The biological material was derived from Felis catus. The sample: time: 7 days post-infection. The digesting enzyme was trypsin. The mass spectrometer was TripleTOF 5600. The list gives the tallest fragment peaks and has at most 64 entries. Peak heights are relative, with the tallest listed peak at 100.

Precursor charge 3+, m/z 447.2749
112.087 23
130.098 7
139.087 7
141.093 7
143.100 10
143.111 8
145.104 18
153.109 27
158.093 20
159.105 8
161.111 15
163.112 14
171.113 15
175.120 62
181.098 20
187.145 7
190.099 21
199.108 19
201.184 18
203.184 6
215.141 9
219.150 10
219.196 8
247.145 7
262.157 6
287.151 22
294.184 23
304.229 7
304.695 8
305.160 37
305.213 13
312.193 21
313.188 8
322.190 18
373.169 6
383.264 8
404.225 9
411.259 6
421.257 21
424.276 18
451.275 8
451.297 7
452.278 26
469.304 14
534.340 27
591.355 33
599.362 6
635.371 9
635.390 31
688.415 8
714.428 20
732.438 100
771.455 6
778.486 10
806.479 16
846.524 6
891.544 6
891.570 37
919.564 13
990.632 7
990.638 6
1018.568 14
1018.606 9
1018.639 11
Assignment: [iTRAQ8plex]-FRPTLVFR (very strong)
Modifications: an iTRAQ 8-plex tag on the N-terminus; Share of listed intensity explained: 68%; Protein: 4-aminobutyrate aminotransferase, mitochondrial (ABAT, A0ABI7WQ92); Taxon: Felis catus; Precursor neutral mass: 1338.803 Da
Interpreted peaks:
112.087 23 immonium R-17
130.098 7 ?
139.087 7 ?
141.093 7 ?
143.100 10 ?
143.111 8 ?
145.104 18 ?
153.109 27 ?
158.093 20 y1-17
159.105 8 ?
161.111 15 ?
163.112 14 ?
171.113 15 internal PT-28
175.120 62 y1
181.098 20 internal PT-18
187.145 7 internal TL-28
190.099 21 ?
199.108 19 internal PT
201.184 18 ?
203.184 6 ?
215.141 9 internal TL
219.150 10 internal VF-28
219.196 8 ?
247.145 7 internal VF
262.157 6 ?
287.151 22 ?
294.184 23 internal PTL-18
304.229 7 ?
304.695 8 b2(2+)
305.160 37 y2-17
305.213 13 whole tag
312.193 21 internal PTL
313.188 8 ?
322.190 18 y2
373.169 6 ?
383.264 8 ?
404.225 9 y3-17
411.259 6 internal PTLV
421.257 21 y3
424.276 18 ?
451.275 8 b5-18(2+)
451.297 7 ?
452.278 26 b1
469.304 14 ?
534.340 27 y4
591.355 33 b2-17
599.362 6 ?
635.371 9 ?
635.390 31 y5
688.415 8 b3-17
714.428 20 y6-18
732.438 100 y6
771.455 6 ?
778.486 10 a4
806.479 16 b4
846.524 6 ?
891.544 6 ?
891.570 37 a5
919.564 13 b5
990.632 7 ?
990.638 6 a6
1018.568 14 ?
1018.606 9 ?
1018.639 11 b6